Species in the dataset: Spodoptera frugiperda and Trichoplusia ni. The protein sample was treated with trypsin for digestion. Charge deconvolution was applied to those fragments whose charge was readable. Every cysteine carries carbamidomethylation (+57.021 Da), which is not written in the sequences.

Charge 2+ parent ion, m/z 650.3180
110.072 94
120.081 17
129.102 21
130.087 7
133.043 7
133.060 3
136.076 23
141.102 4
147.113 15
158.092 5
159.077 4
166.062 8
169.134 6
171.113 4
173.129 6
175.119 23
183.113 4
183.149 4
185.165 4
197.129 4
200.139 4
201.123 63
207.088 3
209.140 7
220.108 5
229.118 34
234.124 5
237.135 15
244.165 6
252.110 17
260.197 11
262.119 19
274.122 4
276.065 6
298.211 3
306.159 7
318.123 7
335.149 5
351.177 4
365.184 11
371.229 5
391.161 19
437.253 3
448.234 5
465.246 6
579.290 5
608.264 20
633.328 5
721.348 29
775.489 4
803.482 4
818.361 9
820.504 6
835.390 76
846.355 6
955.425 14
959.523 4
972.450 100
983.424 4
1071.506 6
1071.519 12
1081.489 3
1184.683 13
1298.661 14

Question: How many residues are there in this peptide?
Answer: 10 residues in total.

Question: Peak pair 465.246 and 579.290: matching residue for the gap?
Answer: The spacing of 114.044 matches asparagine (N), whose residue mass is 114.043.

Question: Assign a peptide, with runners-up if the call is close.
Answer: DIVHNICLCR - 99%

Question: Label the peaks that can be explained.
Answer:
  110.072 imm. H
  133.043 imm. C(cam)
  158.092 y1-NH3
  175.119 y1
  201.123 a2
  209.140 int VH-CO
  229.118 b2
  237.135 int VH
  252.110 int HN
  274.122 int IC
  318.123 y2-NH3
  335.149 y2
  351.177 int VHN
  437.253 a4
  448.234 y3
  465.246 b4
  579.290 b5
  608.264 y4
  721.348 y5
  818.361 y6-NH3
  835.390 y6
  955.425 y7-NH3
  972.450 y7
  1071.519 y8

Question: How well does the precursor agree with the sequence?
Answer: Theoretical m/z = 650.3185, thus error = -0.7 ppm.

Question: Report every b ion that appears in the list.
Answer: b2, b4 and b5.

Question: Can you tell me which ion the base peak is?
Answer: At m/z 972.450: y7, corresponding to the last 7 residues (HNICLCR), charge 1+.

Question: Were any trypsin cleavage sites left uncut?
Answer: Zero missed sites.